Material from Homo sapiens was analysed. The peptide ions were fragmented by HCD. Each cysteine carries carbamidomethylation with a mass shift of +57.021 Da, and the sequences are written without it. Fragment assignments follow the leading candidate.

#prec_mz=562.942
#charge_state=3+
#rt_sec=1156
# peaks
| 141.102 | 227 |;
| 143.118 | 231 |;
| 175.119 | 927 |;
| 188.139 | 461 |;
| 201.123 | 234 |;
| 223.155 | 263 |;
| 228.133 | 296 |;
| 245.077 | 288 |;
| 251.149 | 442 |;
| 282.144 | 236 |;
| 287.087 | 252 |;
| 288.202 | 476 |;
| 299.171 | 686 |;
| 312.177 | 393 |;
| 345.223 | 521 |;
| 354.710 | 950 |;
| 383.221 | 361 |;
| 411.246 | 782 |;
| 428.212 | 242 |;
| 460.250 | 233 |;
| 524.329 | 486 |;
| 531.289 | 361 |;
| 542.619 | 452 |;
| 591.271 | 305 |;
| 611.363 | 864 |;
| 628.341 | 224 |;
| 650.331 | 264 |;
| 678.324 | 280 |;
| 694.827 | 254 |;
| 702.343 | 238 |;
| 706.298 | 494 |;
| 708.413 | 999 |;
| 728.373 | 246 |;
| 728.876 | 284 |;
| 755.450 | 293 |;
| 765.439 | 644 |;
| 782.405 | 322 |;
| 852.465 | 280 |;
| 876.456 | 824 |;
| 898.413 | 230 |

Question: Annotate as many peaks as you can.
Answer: 175.119 y1, 312.177 y2, 411.246 y3, 524.329 y4, 611.363 y5, 708.413 y6, 354.710 y6++, 765.439 y7, 383.221 y7++, 852.465 y8, 694.827 y12++, 299.171 b2, 428.212 b3, 591.271 b4, 706.298 b5, 282.144 b2-NH3, 143.118 a1, 201.123 SI internal, 245.077 DE internal

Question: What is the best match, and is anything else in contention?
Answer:
#1 (ac)-KQEYDESGPSIVHR, 99%